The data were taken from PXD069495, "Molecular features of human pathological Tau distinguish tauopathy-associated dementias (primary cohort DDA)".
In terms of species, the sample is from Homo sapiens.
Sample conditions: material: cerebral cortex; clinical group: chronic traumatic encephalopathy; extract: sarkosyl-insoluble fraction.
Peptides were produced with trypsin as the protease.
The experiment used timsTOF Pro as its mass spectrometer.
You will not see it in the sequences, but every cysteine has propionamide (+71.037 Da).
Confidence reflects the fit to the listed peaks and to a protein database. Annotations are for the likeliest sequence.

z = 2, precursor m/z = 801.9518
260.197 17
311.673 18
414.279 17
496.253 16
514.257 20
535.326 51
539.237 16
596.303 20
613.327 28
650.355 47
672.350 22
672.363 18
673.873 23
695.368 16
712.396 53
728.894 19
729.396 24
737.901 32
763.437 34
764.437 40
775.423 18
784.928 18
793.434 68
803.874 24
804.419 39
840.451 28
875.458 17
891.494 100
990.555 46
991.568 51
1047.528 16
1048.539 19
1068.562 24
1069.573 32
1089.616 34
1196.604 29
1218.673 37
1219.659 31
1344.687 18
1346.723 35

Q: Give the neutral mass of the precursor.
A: The expression (m/z − 1.00728) × 2 evaluates to 1601.889 Da.

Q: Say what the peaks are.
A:
- 260.197: y2
- 496.253: b4-H2O
- 514.257: b4
- 535.326: y4
- 596.303: b5-NH3
- 613.327: b5
- 650.355: y5
- 672.350: b11(2+)
- 673.873: y11(2+)
- 695.368: b6-NH3
- 712.396: b6
- 728.894: b12(2+)
- 729.396: y12-NH3(2+)
- 737.901: y12(2+)
- 763.437: y6
- 793.434: p-NH3(2+)
- 840.451: b7
- 891.494: y7
- 990.555: y8
- 1068.562: b9
- 1069.573: b9 isotope
- 1089.616: y9
- 1196.604: b10
- 1218.673: y10
- 1346.723: y11

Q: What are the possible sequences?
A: KQQEVVQIDQFLK - confident, 99%

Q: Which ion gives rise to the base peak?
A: mz=891.494; ion=y7; description=the last 7 residues (QIDQFLK), charge 1+